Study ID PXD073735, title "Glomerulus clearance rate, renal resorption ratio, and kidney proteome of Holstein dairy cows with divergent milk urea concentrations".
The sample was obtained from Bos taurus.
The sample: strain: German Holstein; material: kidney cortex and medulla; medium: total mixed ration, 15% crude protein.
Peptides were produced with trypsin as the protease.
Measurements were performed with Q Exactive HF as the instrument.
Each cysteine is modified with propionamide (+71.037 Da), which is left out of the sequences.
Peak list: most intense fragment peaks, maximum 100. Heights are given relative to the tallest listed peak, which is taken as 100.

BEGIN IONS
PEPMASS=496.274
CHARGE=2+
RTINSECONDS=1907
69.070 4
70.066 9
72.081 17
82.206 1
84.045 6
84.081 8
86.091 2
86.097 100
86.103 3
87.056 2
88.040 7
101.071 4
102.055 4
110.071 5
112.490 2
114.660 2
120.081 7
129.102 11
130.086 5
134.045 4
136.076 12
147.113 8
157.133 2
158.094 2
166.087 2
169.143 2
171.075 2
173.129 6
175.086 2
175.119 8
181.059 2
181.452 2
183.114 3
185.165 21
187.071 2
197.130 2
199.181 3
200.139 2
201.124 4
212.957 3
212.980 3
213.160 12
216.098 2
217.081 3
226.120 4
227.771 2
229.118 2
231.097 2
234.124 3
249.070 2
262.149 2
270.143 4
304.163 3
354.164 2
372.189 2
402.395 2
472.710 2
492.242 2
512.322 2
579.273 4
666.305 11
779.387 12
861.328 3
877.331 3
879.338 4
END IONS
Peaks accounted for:
- 175.119: y1 +R
- 262.149: y2 +S
- 492.242: y4 +TE
- 579.273: y5 +S
- 666.305: y6 +S
- 779.387: y7 +L
- 213.160: b2 +VL
- 158.094: y1-NH3
- 185.165: a2
- 173.129: int. LS-CO
- 183.114: int. LS-H2O
- 201.124: int. LS
- 217.081: int. ES
- 231.097: int. TE
- 72.081: immonium V
- 84.045: immonium E-H2O
- 86.097: immonium L/I
- 102.055: immonium E
Peptide candidates:
* VLLSSTESR 99%
Molecular formula: C41H74N12O16 | Calculated monoisotopic mass: 990.5346 Da | Share of listed intensity explained: 57% | Bonds covered: 6 of 8 | Observed mass: 990.533 Da